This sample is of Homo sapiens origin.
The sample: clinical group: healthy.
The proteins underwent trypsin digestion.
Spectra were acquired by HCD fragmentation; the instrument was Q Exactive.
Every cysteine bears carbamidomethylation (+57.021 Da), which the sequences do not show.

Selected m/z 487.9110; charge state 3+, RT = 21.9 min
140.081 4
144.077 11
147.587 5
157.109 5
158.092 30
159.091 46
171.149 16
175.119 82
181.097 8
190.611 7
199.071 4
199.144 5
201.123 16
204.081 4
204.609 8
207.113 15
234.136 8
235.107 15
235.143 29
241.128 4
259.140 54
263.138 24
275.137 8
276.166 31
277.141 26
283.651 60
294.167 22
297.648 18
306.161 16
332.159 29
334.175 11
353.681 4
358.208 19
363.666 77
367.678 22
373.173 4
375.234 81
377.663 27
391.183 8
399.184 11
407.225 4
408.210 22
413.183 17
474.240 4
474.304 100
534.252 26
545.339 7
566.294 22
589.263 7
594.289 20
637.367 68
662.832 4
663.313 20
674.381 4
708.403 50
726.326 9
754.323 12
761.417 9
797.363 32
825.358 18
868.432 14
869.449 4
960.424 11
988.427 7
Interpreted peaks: y1 +R at 175.119; y2 +T at 276.166; y3 +V at 375.234; y4 +V at 474.304; y5 +Y at 637.367; y6 +A at 708.403; y7 +C at 868.432; y10++ +RNW at 662.832; b2 +HR at 294.167; b2++ at 147.587; b3 +N at 408.210; b3++ at 204.609; b4 +W at 594.289; b4++ at 297.648; b5 +C at 754.323; b5++ at 377.663; b6 +A at 825.358; b6++ at 413.183; b7 +Y at 988.427; y1-H2O at 157.109; y1-NH3 at 158.092; y2-NH3 at 259.140; y3-NH3 at 358.208; b2-NH3 at 277.141; b3-NH3 at 391.183; a4 at 566.294; a5 at 726.326; a6 at 797.363; a7 at 960.424; internal-VV-CO at 171.149; internal-VV at 199.144; internal-VT at 201.123; internal-AY-CO at 207.113; internal-AY at 235.107; internal-YV-CO at 235.143; internal-YV at 263.138; internal-AYV at 334.175; Imm-W at 159.091
Assignment: HRNWCAYVVTR - 99%
Elemental formula: C64H96N22O16S; Calculated monoisotopic mass: 1460.7095 Da; Precursor mass error: +1.1 ppm; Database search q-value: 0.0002; Protein: EMILIN-1 (EMILIN1, Q9Y6C2); Location: 56-66